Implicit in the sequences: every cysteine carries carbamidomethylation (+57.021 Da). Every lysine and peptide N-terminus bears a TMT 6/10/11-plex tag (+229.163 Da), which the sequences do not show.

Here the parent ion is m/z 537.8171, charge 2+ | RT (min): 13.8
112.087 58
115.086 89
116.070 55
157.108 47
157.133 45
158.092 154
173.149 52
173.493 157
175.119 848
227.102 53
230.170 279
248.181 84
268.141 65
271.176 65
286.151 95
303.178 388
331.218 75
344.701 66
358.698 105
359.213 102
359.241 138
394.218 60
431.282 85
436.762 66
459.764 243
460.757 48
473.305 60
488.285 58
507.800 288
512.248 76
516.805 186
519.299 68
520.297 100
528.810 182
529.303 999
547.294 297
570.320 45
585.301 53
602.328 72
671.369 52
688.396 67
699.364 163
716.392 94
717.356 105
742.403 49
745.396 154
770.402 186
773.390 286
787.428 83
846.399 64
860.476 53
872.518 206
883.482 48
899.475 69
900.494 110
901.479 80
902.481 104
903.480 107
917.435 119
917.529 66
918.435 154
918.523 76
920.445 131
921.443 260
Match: SRNEALR (0.50); or SRNEAIR (0.50)
I/L variants: identical fragment masses.
Measured neutral mass: 1073.620 Da
Assignments, taking the likeliest candidate:
175.119: y1
359.241: y3
488.285: y4
602.328: y5
473.305: b2
716.392: b4
358.698: b4^2+
787.428: b5
394.218: b5^2+
157.108: y1-18
158.092: y1-17
271.176: y2-17
585.301: y5-17
570.320: b3-17
699.364: b4-17
770.402: b5-17
883.482: b6-17
688.396: a4
528.810: precursor-18^2+
529.303: precursor-17^2+
112.087: R-17 immonium
230.170: intact tag

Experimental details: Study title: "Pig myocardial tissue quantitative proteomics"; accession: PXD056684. The sample was sourced from Sus scrofa domesticus. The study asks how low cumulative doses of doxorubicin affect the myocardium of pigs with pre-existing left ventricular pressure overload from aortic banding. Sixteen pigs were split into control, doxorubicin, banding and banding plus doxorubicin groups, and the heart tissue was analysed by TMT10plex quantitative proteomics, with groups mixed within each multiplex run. Sample conditions: strain: Large White; material: myocardial tissue. Protease: trypsin. Instrument: Orbitrap Fusion; fragmentation: HCD.